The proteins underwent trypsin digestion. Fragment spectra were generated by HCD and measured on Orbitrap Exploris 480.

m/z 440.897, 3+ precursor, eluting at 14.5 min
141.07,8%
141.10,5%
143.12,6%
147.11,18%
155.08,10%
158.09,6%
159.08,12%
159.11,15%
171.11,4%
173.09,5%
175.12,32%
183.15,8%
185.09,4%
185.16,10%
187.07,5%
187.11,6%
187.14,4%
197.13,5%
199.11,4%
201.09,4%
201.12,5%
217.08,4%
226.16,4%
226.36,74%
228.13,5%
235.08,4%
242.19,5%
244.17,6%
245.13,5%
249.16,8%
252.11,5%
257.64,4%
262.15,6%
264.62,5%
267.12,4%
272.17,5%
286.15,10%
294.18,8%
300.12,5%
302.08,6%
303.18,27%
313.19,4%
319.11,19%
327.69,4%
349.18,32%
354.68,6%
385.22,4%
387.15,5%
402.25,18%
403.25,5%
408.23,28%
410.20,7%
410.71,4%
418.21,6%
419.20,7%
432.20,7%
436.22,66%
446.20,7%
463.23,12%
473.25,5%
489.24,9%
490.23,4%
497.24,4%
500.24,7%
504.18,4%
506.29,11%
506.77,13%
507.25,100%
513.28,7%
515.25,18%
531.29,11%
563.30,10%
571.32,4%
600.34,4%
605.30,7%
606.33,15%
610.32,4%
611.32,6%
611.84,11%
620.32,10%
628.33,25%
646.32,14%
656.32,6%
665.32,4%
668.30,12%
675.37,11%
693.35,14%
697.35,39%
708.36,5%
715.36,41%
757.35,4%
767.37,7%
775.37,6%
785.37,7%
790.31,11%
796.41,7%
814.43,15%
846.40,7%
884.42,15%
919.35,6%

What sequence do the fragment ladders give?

Precursor m/z = 440.897, charge = 3+, neutral mass = 1319.669 Da.

y ladder, starting at 19.018 for water plus a proton, read from the C-terminus:
y1 175.12: +156.10 = R
y2 262.15: +87.03 = S
y3 349.18: +87.03 = S
y4 436.22: +87.04 = S
y5 507.25: +71.03 = A
y7 693.35: +186.10 = a gap, perhaps S + V
Remaining mass between the last y ion and MH+: 627.33 = residues not identified by this step

b ladder, read from the N-terminal end, beginning with a proton (1.007):
b2 226.16: +225.15 = a gap, perhaps K + P
b3 313.19: +87.03 = S
b5 515.25: +202.06 = a gap, perhaps A + M, or D + S
b6 628.33: +113.08 = L/I
b7 715.36: +87.03 = S
b8 814.43: +99.07 = V

That gives [225.15 Da]S[202.06 Da]LSVASSSR; these steps do not settle the rest. L stands for leucine or isoleucine, which have the same mass.

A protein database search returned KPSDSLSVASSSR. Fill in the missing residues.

Gap 225.15 -> KP (225.148)
Gap 202.06 -> DS (202.059)
The whole peptide comes to 1319.668 Da, against 1319.669 measured.

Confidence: very strong
Peak identities: 507.25 (y5) | 436.22 (y4) | 715.36 (b7) | 697.35 (b7-H2O) | 349.18 (y3) | 175.12 (y1) | 628.33 (b6) | 515.25 (b5) | 814.43 (b8) | 693.35 (y7) | 489.24 (y5-H2O) | 410.20 (b4-H2O) | 796.41 (b8-H2O) | 158.09 (y1-NH3) | 262.15 (y2) | 418.21 (y4-H2O) | 245.13 (y2-NH3) | 387.15 (internal PSDS) | 300.12 (internal PSD) | 610.32 (b6-H2O) | 226.16 (b2) | 497.24 (b5-H2O) | 600.34 (a6) | 313.19 (b3)